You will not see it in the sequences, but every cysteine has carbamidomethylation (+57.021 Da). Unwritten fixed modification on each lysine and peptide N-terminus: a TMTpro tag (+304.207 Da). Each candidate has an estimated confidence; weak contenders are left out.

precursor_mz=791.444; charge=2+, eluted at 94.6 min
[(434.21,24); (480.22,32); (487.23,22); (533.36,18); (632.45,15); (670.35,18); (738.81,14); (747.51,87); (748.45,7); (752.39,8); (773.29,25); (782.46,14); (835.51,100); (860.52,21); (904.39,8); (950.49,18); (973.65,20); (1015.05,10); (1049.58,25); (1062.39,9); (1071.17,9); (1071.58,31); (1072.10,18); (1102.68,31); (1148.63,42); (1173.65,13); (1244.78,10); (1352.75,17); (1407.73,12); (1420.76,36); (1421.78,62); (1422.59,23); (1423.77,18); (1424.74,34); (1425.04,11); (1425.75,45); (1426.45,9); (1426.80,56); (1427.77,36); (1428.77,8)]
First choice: EVVDLIEAAYR - confident, 99%
Mods: only the fixed ones | Chemical formula: C65[13C]7H117N15[15N]2O22 | Theoretical neutral mass: 1580.8735 Da | Cleavages seen: 10 of 10 | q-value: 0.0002 | Protein match: Ornithine cyclodeaminase (KY5_3448c, A0A291QAB3) | Position in protein: 28-38 | Taxon: Streptomyces formicae | Order taken from the database: none
Annotation: 480.22 y4, 835.51 y7, 950.49 y8, 1049.58 y9, 1148.63 y10, 434.21 b1, 533.36 b2, 632.45 b3, 747.51 b4, 860.52 b5, 973.65 b6, 1102.68 b7, 1173.65 b8, 1244.78 b9, 1407.73 b10, 782.46 prec-H2O^2, 748.45 b4+i

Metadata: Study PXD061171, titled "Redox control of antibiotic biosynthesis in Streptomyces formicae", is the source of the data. Origin (species): Streptomyces formicae. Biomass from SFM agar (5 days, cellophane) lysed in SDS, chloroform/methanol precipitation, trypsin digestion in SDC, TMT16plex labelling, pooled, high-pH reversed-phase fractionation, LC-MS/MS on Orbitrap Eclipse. Recorded for this sample: material: whole-cell biomass; medium: SFM agar; time: 5 days growth. Proteolytic enzyme: trypsin. Measured on Orbitrap Eclipse (CID). Fragments were measured at unit resolution, so match them within 0.5 m/z.